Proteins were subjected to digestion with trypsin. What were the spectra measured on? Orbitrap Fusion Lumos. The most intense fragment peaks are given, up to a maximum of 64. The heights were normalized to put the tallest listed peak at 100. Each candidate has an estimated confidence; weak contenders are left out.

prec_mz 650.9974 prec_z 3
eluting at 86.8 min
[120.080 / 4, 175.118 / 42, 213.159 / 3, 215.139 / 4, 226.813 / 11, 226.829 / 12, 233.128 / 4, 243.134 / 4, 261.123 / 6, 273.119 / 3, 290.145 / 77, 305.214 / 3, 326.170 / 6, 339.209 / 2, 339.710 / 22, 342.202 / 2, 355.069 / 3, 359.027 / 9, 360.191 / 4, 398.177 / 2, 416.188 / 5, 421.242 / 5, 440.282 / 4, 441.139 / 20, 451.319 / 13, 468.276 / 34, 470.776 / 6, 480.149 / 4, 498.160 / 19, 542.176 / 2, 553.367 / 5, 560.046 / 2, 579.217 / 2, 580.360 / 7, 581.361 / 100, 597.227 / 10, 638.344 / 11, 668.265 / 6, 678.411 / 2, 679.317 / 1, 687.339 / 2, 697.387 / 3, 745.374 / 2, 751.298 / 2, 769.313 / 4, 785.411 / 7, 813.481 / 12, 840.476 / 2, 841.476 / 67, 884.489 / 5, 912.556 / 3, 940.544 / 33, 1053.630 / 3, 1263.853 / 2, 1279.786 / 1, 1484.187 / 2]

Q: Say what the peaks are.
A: b2 = 581.361; y2 = 290.145; b4 = 841.476; y1 = 175.118; b1 = 468.276; b5 = 940.544; y3 = 441.139; y4 = 498.160; a4 = 813.481; y5 = 597.227; internal PY = 261.123; y6 = 668.265; a2 = 553.367; internal PY-CO = 233.128; a1 = 440.282; internal IE = 243.134; internal IE-CO = 215.139; y7 = 769.313; internal PYV = 360.191; y4-H2O = 480.149; cleaved tag = 305.214; internal VI = 213.159; y2-NH3 = 273.119; b6 = 1053.630; internal VIE = 342.202; y7-H2O = 751.298; y5-H2O = 579.217; b3 = 678.411

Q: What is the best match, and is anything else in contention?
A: [TMTpro]-YIPYVIETAVGC[Trioxidation]DR, probability 0.90

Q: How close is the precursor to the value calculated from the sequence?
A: m/z (calc) = 650.9982; error = -1.3 ppm.